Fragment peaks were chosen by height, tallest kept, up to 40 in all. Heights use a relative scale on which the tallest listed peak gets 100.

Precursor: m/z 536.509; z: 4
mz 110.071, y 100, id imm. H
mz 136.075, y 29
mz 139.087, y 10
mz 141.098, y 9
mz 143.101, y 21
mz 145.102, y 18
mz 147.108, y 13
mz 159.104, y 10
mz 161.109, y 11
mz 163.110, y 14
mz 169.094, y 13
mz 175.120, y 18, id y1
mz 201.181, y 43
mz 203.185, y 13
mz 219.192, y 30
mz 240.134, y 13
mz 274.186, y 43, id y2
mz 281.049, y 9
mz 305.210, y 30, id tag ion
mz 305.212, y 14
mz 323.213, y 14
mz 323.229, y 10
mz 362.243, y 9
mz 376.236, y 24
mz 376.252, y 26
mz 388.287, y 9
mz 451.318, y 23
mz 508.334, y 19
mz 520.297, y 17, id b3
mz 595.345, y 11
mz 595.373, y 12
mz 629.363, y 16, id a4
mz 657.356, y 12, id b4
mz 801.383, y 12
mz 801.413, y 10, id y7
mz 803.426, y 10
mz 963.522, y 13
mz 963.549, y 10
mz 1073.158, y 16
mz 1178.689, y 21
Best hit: (itraq8)-GTGHPQWHHGAFHDVR (highly likely, 90%)
Chemical formula: C89[13C]7H135N32[15N]O24 | Share of listed intensity explained: 33% | Neutral mass: 2142.007 Da | Order not shown by the fragments: G1-G3, P5-H9, G10-D14

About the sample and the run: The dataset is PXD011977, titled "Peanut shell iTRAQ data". The sample was prepared from Arachis hypogaea. Conditions of this sample: run type: fraction series; material: shell; extract: high-pH reversed-phase peptide fraction; itraq channels: mixed treatment conditions. Protease: trypsin. Mass spectrometer: TripleTOF 5600.